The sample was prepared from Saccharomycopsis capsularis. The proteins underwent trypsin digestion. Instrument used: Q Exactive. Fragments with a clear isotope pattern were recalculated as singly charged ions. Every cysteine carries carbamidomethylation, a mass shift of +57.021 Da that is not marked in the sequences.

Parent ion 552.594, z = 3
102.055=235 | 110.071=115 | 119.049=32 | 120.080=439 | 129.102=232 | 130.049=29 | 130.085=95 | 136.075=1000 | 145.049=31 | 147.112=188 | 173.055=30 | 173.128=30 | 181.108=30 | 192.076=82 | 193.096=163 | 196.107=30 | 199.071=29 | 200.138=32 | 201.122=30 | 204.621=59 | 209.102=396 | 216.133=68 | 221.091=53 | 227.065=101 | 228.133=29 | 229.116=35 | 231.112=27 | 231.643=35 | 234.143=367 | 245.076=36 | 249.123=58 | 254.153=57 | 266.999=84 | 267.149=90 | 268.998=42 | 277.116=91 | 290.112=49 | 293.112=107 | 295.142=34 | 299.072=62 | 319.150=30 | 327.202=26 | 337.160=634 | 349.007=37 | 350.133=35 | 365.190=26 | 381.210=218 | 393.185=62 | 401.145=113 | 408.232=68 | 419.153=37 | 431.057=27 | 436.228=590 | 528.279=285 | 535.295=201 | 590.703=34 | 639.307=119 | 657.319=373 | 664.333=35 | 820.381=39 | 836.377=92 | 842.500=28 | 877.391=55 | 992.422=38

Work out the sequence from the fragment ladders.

Taking the precursor at m/z 552.594 with its charge of 3+, we get a neutral mass of 1654.760 Da.

y ions read from the C-terminal end; the starting point is water plus a proton (19.018):
y1 147.112: +128.094 = K
y2 234.143: +87.031 = S
y3 381.210: +147.067 = F
y4 528.279: +147.069 = F
y5 657.319: +129.040 = E
y6 820.381: +163.062 = Y
y8 992.422: +172.041 = tentatively D + G, order unknown
From the end of the y ladder to the whole peptide (MH+): 663.35 = residues left unassigned

b ladder (N-terminus first), start = proton (1.007):
b2 209.102: +208.095 = tentatively A + H, order unknown
b3 337.160: +128.058 = Q
b4 436.228: +99.068 = V
b5 535.295: +99.067 = V
b6 664.333: +129.038 = E
b8 836.377: +172.044 = tentatively D + G, order unknown

Sequence with mass gaps: (208.095 Da)QVVE(172.044 Da)YEFFSK.

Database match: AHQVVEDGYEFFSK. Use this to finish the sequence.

208.095: AH, 208.096 by calculation
172.044: DG, 172.048 by calculation
Calculated mass 1654.763 Da; observed 1654.760 Da.

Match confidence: very strong, 99%
Fragment assignments: E immonium 102.055 | H immonium 110.071 | F immonium 120.080 | y1-H2O 129.102 | y1-NH3 130.085 | Y immonium 136.075 | y1 147.112 | int DG 173.055 | a2 181.108 | int GY-CO 193.096 | int QV-CO 200.138 | int VE-CO 201.122 | b2 209.102 | y2-H2O 216.133 | int GY 221.091 | int ED-H2O 227.065 | int QV 228.133 | int VE 229.116 | y2 234.143 | int ED 245.076 | int EF-CO 249.123 | int FF-CO 267.149 | int EF 277.116 | int YE 293.112 | int FF 295.142 | b3-H2O 319.150 | int QVV 327.202 | b3 337.160 | int GYE 350.133 | int HQV 365.190 | y3 381.210 | a4 408.232 | b4 436.228 | y4 528.279 | b5 535.295 | y5-H2O 639.307 | y5 657.319 | b6 664.333 | y6 820.381 | b8 836.377 | y8 992.422